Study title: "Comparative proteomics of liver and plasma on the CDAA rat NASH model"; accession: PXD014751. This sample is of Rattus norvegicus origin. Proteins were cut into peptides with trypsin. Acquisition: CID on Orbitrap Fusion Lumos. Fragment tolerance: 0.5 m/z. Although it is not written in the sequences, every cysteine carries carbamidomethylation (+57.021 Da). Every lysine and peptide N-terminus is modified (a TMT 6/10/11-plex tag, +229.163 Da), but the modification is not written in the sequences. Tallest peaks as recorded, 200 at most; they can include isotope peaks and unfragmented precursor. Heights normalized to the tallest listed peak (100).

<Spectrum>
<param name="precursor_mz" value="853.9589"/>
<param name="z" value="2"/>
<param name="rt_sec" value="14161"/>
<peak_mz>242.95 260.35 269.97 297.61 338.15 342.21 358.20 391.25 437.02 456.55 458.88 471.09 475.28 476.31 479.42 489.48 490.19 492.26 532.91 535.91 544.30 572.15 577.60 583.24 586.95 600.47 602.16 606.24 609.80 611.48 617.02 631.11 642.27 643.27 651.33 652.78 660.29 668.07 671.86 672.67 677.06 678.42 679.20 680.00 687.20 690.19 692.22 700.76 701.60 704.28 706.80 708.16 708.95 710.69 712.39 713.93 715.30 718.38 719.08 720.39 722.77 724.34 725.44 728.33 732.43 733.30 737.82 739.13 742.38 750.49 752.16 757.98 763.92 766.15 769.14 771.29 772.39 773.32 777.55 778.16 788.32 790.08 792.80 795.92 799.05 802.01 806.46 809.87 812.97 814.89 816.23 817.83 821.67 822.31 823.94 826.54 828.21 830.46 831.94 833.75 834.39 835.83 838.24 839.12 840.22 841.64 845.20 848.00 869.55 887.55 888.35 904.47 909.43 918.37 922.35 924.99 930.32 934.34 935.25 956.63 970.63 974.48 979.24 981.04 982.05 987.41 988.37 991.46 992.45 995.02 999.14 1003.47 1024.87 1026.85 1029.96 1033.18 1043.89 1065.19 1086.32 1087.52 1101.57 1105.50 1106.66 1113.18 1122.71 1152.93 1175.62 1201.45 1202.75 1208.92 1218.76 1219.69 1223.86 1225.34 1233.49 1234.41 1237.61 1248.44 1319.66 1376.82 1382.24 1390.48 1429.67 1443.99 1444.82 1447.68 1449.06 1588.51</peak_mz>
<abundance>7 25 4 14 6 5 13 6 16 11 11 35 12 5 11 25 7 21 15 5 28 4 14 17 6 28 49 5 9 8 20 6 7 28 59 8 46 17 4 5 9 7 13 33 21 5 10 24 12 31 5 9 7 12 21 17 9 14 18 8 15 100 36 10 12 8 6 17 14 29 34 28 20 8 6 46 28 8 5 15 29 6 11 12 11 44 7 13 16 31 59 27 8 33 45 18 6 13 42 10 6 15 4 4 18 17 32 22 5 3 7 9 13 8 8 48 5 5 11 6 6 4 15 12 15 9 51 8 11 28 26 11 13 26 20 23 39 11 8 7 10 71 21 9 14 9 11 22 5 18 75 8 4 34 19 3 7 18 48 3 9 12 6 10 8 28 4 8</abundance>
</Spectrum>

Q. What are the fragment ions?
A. y6 = 602.16; y7 +I = 715.30; y10 +EGS = 988.37; y11 +L = 1101.57; y12 +F = 1248.44; b4 = 606.24; b8 = 992.45; b9 +I = 1105.50; b10 +I = 1218.76; b11 +T = 1319.66; b12 +G = 1376.82; b13 +A = 1447.68; y2-NH3 = 242.95; b6-H2O = 830.46; b8-H2O = 974.48; b13-H2O = 1429.67; prec-H2O 2+ = 845.20; b9 isotope = 1106.66; b10 isotope = 1219.69

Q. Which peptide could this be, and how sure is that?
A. GGDFLEGSIITGAQL - firm, 99%

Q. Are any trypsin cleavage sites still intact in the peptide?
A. No site was missed.

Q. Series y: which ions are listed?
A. y6, y7, y10, y11 and y12.